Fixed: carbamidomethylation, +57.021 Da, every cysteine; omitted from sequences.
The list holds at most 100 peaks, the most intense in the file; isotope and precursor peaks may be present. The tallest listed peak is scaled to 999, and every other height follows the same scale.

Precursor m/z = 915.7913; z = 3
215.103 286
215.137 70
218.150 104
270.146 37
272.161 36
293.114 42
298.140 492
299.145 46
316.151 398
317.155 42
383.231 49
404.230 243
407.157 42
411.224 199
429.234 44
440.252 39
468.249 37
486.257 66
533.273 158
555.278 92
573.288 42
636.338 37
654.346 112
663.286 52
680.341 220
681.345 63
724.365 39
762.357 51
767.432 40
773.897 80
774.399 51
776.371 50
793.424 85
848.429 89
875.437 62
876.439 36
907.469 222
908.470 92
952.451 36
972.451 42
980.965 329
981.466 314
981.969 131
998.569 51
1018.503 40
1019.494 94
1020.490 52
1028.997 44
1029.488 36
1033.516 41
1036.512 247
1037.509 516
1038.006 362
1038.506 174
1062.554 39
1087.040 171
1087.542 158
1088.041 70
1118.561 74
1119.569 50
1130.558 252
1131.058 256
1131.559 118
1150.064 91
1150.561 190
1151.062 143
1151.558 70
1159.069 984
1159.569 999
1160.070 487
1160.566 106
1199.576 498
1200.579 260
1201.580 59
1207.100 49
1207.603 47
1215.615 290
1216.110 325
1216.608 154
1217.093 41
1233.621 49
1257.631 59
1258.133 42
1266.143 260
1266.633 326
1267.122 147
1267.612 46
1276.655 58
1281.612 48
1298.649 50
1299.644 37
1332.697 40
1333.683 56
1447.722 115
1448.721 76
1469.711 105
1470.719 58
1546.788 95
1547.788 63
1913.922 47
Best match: DVTLGSVLGRYDGNVYENLFEWAK (0.99)
PTMs: none | Elemental formula: C125H185N31O39 | Precursor error: +2.7 ppm | Matched intensity: 89% | Cleavages seen: 20 of 23 | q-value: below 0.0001 | Stretches of unproven order: D1-V2, Y11-D12, A23-K24
Identified fragments:
ion	m/z
b2	215.103
internal TL	215.137
y2	218.150
internal TLG	272.161
internal YE	293.114
b3-18	298.140
b3-18 13C	299.145
b3	316.151
b3 13C	317.155
y3	404.230
internal YEN	407.157
b4-18	411.224
b4	429.234
b5-18	468.249
b5	486.257
y4	533.273
b6-18	555.278
b6	573.288
b7-18	654.346
y5	680.341
y5 13C	681.345
b14^2	724.365
b8-18	767.432
b15^2	773.897
b15^2 13C	774.399
y6	793.424
y7	907.469
y7 13C	908.470
y15^2	952.451
y16-17^2	972.451
y16^2	980.965
y16^2 13C	981.466
y16^2 13C2	981.969
b10	998.569
y8-18	1018.503
y8-17	1019.494
y8-17 13C	1020.490
y17-17^2	1028.997
b19^2	1033.516
y8	1036.512
y17^2	1037.509
y17^2 13C	1038.006
y17^2 13C2	1038.506
y18^2	1087.040
y18^2 13C	1087.542
y18^2 13C2	1088.041
y19^2	1130.558
y19^2 13C	1131.058
y19^2 13C2	1131.559
y20-18^2	1150.064
y20-17^2	1150.561
y20-17^2 13C	1151.062
y20-17^2 13C2	1151.558
y20^2	1159.069
y20^2 13C	1159.569
y20^2 13C2	1160.070
y20^2 13C3	1160.566
y9	1199.576
y9 13C	1200.579
y9 13C2	1201.580
y21^2	1215.615
y21^2 13C	1216.110
y21^2 13C2	1216.608
y22-17^2	1257.631
y22-17^2 13C	1258.133
y22^2	1266.143
b12	1276.655
y10-17	1281.612
y10	1298.649
y10 13C	1299.644
b13	1333.683
b14	1447.722
b14 13C	1448.721
y12	1469.711
y12 13C	1470.719
b15	1546.788
b15 13C	1547.788

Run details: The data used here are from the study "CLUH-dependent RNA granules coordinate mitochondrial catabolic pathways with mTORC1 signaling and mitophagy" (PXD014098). Sample organism: Mus musculus. Recorded for this sample: material: primary hepatocytes; genotype: liver-specific Cluh knockout. Digestion protease: trypsin. Instrument used: Q Exactive. Fragmentation used: HCD.